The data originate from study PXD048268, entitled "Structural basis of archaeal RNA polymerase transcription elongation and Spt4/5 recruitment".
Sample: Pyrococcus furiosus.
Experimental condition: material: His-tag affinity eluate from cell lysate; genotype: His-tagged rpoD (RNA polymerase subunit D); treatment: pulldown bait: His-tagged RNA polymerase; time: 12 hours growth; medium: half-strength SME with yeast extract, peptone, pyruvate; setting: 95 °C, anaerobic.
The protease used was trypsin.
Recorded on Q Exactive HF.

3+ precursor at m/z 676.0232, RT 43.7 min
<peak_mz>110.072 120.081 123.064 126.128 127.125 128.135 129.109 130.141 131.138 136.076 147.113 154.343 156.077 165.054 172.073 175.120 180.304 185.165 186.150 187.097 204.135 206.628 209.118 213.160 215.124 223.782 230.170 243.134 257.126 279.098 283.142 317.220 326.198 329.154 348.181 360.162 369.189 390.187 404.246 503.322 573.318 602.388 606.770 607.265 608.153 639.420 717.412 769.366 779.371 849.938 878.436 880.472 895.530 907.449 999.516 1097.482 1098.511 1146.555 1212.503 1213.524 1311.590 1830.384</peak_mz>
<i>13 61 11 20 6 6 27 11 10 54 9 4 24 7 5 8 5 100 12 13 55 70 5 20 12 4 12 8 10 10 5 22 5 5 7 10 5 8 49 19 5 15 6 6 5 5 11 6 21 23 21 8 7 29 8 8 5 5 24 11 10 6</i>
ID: VLDGERELSFYDVVSLGK
Match confidence: 0.99
Chemical formula: C91H144N22O30 | Calculated monoisotopic mass: 2025.0419 Da | Explained intensity: 51% | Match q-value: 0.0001 | Organism: Pyrococcus furiosus | Neutral mass: 2025.048 Da | Residues whose order the peaks leave open: V1-L2, G4-S9
Assigned peaks:
185.165 a2
120.081 imm. F
204.135 y2
136.076 imm. Y
404.246 y4
907.449 y16++
849.938 y15++
317.220 y3
213.160 b2
503.322 y5
602.388 y6
717.412 y7
279.098 int. YD
147.113 y1
880.472 y8
999.516 b9
243.134 int. EL